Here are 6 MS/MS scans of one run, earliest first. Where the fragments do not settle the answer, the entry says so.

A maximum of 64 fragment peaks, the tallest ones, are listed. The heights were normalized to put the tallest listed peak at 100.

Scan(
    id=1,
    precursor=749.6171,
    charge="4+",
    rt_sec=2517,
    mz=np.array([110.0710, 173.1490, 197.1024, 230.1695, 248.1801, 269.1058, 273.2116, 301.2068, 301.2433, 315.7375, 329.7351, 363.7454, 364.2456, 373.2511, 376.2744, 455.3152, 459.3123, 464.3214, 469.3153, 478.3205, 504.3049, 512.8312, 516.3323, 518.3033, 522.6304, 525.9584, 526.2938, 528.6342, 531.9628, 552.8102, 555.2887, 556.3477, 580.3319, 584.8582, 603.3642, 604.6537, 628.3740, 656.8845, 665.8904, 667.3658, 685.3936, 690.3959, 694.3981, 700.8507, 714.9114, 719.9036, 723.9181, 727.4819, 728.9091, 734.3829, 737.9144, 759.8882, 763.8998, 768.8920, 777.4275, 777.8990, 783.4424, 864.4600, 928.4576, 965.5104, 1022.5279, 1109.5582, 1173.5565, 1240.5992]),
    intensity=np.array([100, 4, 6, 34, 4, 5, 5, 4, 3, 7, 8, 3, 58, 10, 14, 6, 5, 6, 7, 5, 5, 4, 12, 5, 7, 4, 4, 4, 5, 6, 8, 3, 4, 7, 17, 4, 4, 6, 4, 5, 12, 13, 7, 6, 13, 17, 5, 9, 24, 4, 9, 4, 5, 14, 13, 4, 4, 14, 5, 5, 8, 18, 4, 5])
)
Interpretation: (tmt)-AK(tmt)S(ph)PISSGSGGSHMSGTSSSSGM(ox)K(tmt) (98%)
Elemental formula: C110[13C]12H207N31[15N]3O46PS2
Theoretical neutral mass: 2994.4396 Da
Matched intensity: 73%
Taxon: Homo sapiens
Assignments: 110.0710 immonium H, 230.1695 intact tag, 269.1058 int(HM), 273.2116 a1, 301.2068 b1, 329.7351 b2 2+, 364.2456 b3-H3PO4 2+, 376.2744 y1, 459.3123 y2-CH4SO, 469.3153 b5-H3PO4 2+, 512.8312 b6-H3PO4 2+, 516.3323 y3-CH4SO, 518.3033 b5 2+, 552.8102 b6-H2O 2+, 556.3477 b7-H3PO4 2+, 580.3319 y3, 584.8582 b8-H3PO4 2+, 603.3642 y4-CH4SO, 628.3740 b9-H3PO4 2+, 656.8845 b10-H3PO4 2+, 667.3658 y4, 685.3936 b11-H3PO4 2+, 690.3959 y5-CH4SO, 727.4819 b3-H3PO4, 728.9091 b12-H3PO4 2+, 734.3829 b11 2+, 768.8920 b12-H2O 2+, 777.4275 y6-CH4SO, 777.8990 b12 2+, 864.4600 y7-CH4SO, 928.4576 y7, 965.5104 y8-CH4SO, 1022.5279 y9-CH4SO, 1109.5582 y10-CH4SO, 1173.5565 y10, 1240.5992 y11-CH4SO

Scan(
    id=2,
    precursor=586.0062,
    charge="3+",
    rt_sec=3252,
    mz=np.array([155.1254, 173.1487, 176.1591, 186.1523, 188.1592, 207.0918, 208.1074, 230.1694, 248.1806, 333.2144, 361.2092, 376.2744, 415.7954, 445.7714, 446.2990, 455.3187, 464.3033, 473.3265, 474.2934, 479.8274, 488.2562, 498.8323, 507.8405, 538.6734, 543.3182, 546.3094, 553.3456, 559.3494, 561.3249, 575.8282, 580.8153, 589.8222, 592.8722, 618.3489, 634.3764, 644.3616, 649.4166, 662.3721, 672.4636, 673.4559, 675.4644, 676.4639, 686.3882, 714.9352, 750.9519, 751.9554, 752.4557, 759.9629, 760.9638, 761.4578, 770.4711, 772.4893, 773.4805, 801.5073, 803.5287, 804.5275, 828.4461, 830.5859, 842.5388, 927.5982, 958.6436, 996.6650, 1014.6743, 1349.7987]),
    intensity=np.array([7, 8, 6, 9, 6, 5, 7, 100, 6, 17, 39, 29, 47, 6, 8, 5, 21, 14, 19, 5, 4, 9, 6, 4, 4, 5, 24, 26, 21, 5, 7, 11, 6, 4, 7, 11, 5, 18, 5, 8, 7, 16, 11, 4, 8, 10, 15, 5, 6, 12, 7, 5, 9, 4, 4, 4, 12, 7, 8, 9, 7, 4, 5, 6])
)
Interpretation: (tmt)-MISTPS(ph)PK(tmt)K(tmt) (85%); (tmt)-MIST(ph)PSPK(tmt)K(tmt) (10%)
The peaks do not settle the modification site.
Elemental formula: C67[13C]12H138N14[15N]3O22PS
Theoretical neutral mass: 1754.9974 Da
Matched intensity: 52%
Taxon: Homo sapiens
Assignments for the leading candidate: 230.1694 intact tag, 333.2144 a1, 361.2092 b1, 376.2744 y1, 415.7954 y3 2+, 446.2990 a2, 474.2934 b2, 498.8323 y5-H3PO4 2+, 543.3182 b3-H2O, 553.3456 precursor-H3PO4 3+, 561.3249 b3, 592.8722 y7-H3PO4 2+, 634.3764 a4, 644.3616 b4-H2O, 649.4166 y8-H3PO4 2+, 662.3721 b4, 828.4461 b6-H3PO4, 830.5859 y3, 996.6650 y5-H3PO4

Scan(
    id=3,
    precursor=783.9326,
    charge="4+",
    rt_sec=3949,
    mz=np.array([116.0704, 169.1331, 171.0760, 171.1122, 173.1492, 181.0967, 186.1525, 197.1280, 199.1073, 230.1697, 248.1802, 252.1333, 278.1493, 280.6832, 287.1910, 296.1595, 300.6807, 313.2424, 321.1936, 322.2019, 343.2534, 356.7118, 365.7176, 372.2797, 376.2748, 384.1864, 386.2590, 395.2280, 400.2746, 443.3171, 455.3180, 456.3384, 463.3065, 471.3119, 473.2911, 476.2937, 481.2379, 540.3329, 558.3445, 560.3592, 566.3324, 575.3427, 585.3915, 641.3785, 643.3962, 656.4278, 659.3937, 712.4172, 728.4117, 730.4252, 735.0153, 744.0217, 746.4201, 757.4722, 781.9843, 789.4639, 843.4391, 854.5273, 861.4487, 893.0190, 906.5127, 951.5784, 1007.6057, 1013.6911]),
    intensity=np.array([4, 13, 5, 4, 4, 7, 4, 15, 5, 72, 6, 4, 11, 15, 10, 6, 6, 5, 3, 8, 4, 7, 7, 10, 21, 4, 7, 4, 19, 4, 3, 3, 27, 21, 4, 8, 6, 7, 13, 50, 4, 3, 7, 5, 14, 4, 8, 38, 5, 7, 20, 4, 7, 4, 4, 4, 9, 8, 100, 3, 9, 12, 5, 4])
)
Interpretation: (tmt)-GIASTSDPPTANIK(tmt)PTPVVST(ph)PSK(tmt) (98%)
Elemental formula: C127[13C]12H234N30[15N]3O45P
Theoretical neutral mass: 3131.7088 Da
Matched intensity: 75%
Taxon: Homo sapiens
Assignments: 169.1331 int(PV-CO), 171.1122 int(PT-CO), 181.0967 int(PT-H2O), 197.1280 int(PV), 199.1073 int(PT), 230.1697 intact tag, 278.1493 int(PPT-H2O), 280.6832 y3 2+, 287.1910 b1, 296.1595 int(PPT), 322.2019 y4-H3PO4 2+, 365.7176 y5-H3PO4 2+, 372.2797 a2, 376.2748 y1, 384.1864 int(PTAN), 395.2280 int(PTPV), 400.2746 b2, 443.3171 a3, 455.3180 int(K(tmt)P), 463.3065 y2, 471.3119 b3, 481.2379 int(PPTAN), 540.3329 b4-H2O, 558.3445 b4, 560.3592 y3, 585.3915 int(NIK(tmt)), 641.3785 b5-H2O, 643.3962 y4-H3PO4, 656.4278 int(ANIK(tmt)), 659.3937 b5, 728.4117 b6-H2O, 730.4252 y5-H3PO4, 746.4201 b6, 843.4391 b7-H2O, 854.5273 int(PTANIK(tmt)), 861.4487 b7, 906.5127 b14 2+

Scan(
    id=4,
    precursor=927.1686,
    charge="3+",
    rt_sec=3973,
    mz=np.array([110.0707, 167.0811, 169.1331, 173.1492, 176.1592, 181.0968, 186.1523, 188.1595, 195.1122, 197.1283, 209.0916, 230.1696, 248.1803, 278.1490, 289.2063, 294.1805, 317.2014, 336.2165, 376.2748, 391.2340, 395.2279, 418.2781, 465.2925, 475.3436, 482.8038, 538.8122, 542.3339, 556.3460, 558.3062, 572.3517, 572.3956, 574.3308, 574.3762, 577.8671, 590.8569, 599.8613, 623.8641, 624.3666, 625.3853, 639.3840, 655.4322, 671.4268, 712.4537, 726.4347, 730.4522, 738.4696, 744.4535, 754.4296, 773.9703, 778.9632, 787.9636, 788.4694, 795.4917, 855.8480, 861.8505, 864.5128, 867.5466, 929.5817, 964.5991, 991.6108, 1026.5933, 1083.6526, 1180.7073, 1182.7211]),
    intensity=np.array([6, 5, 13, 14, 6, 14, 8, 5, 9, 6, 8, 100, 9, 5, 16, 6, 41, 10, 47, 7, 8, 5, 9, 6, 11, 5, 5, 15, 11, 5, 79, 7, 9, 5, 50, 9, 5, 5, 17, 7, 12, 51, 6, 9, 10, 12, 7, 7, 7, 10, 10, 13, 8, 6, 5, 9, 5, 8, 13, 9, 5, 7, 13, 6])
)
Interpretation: (tmt)-SPSGPVK(tmt)S(ph)PPLSPVGTT(ph)PVK(tmt) (90%)
Elemental formula: C111[13C]12H208N25[15N]3O39P2
Theoretical neutral mass: 2778.4942 Da
Matched intensity: 54%
Taxon: Homo sapiens
Assignments: 230.1696 intact tag, 289.2063 a1, 317.2014 b1, 376.2748 y1, 395.2279 int(PPLS), 475.3436 y2, 556.3460 b7 2+, 558.3062 b4, 572.3956 y3, 590.8569 b8-H3PO4 2+, 639.3840 b9-H3PO4 2+, 655.4322 y4-H3PO4, 726.4347 a6, 744.4535 b11-H3PO4 2+, 754.4296 b6, 787.9636 b12-H3PO4 2+, 788.4694 b12-H3PO4 2+ isotope, 795.4917 int(PSGPVK(tmt)), 1180.7073 b8-H3PO4

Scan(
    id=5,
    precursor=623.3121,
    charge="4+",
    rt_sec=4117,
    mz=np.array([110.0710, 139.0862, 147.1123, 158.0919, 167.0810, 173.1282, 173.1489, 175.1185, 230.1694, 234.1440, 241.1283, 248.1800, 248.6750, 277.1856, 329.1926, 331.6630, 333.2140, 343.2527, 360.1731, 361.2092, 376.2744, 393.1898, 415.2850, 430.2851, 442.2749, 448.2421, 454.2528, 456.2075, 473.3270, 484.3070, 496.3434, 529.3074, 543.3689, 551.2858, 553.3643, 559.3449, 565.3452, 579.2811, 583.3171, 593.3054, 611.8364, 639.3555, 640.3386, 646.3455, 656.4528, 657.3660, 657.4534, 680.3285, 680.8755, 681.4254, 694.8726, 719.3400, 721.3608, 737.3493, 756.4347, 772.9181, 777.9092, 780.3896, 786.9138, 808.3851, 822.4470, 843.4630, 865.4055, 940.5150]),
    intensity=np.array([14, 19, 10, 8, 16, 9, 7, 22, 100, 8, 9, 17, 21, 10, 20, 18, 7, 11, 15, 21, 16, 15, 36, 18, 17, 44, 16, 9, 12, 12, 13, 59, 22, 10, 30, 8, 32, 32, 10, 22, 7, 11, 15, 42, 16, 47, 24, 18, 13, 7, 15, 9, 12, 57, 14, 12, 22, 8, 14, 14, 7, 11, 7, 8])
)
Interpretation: (tmt)-MSMTGAGK(tmt)S(ph)PPSVQSLAM(ox)R (99%)
Elemental formula: C95[13C]8H179N26[15N]2O34PS3
Theoretical neutral mass: 2489.2247 Da
Matched intensity: 55%
Taxon: Homo sapiens
Assignments: 158.0919 y1-NH3, 175.1185 y1, 230.1694 intact tag, 329.1926 y3-CH4SO, 333.2140 a1, 361.2092 b1, 393.1898 y3, 442.2749 y4-CH4SO, 448.2421 b2, 529.3074 y5-CH4SO, 551.2858 y10 2+, 579.2811 b3, 593.3054 y5, 611.8364 b8 2+, 646.3455 b9-H3PO4 2+, 657.3660 y6-CH4SO, 680.3285 b4, 694.8726 b10-H3PO4 2+, 719.3400 b5-H2O, 721.3608 y6, 737.3493 b5, 756.4347 y7-CH4SO, 780.3896 a6, 786.9138 b12-H3PO4 2+, 808.3851 b6, 843.4630 y8-CH4SO, 865.4055 b7, 940.5150 y9-CH4SO

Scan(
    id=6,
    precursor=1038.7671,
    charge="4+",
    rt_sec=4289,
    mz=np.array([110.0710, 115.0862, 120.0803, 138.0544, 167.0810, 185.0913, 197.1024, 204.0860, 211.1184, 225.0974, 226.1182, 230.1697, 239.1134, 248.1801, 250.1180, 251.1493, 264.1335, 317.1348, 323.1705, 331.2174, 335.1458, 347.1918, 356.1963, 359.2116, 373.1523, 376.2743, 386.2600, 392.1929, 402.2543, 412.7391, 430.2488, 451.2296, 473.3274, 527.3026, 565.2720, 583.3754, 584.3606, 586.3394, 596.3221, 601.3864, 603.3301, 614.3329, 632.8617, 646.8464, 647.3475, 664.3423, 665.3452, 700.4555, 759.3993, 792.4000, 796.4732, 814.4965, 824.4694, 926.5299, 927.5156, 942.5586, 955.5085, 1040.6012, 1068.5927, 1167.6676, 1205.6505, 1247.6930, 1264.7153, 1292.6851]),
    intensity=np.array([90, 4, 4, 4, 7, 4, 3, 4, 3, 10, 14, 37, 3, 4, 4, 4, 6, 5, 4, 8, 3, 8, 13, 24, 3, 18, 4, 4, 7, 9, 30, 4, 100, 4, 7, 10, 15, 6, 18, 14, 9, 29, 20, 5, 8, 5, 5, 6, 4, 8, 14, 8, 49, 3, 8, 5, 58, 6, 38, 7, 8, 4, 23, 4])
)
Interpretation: (tmt)-EAPSPLMIHSPQM(ox)SQFQSLTHQS(ph)PPQQNVQPK(tmt) (55%); (tmt)-EAPSPLMIHSPQM(ox)SQFQS(ph)LTHQSPPQQNVQPK(tmt) (15%); (tmt)-EAPSPLMIHSPQM(ox)S(ph)QFQSLTHQSPPQQNVQPK(tmt) (15%); (tmt)-EAPSPLMIHSPQM(ox)SQFQSLT(ph)HQSPPQQNVQPK(tmt) (15%)
The peaks do not settle the modification site.
Taxon: Homo sapiens
Assignments for the leading candidate: 110.0710 immonium H, 120.0803 immonium F, 167.0810 int(PS-H2O), 185.0913 int(PS), 197.1024 int(HS-CO), 211.1184 int(TH-CO), 225.0974 int(HS), 226.1182 int(PQ), 230.1697 intact tag, 239.1134 int(TH), 251.1493 int(IH), 323.1705 int(PPQ), 331.2174 a1, 359.2116 b1, 373.1523 int(PQM(ox)), 376.2743 y1, 402.2543 a2, 430.2488 b2, 451.2296 int(PPQQ), 473.3274 y2, 527.3026 b3, 565.2720 int(PPQQN), 583.3754 y3-H2O, 584.3606 y3-NH3, 586.3394 a4, 596.3221 b4-H2O, 601.3864 y3, 603.3301 b9 2+, 614.3329 b4, 632.8617 y9 2+, 646.8464 b10 2+, 647.3475 b10 2+ isotope, 664.3423 int(PPQQNV), 700.4555 y4, 759.3993 b12 2+, 796.4732 a6, 814.4965 y5, 824.4694 b6, 927.5156 a7, 942.5586 y6, 955.5085 b7, 1040.6012 a8, 1068.5927 b8, 1167.6676 y8, 1205.6505 b9, 1247.6930 y9-NH3, 1264.7153 y9, 1292.6851 b10

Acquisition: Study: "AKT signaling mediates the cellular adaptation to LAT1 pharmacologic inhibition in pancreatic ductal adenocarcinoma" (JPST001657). The sample was obtained from Homo sapiens. Cell lysates digested, labelled with tandem mass tags, phosphopeptides enriched by immobilized metal affinity chromatography (stepwise elution fractions); LC-MS/MS on a Q Exactive with MS2-based TMT quantitation. enzyme=trypsin. The measurements were made on Q Exactive.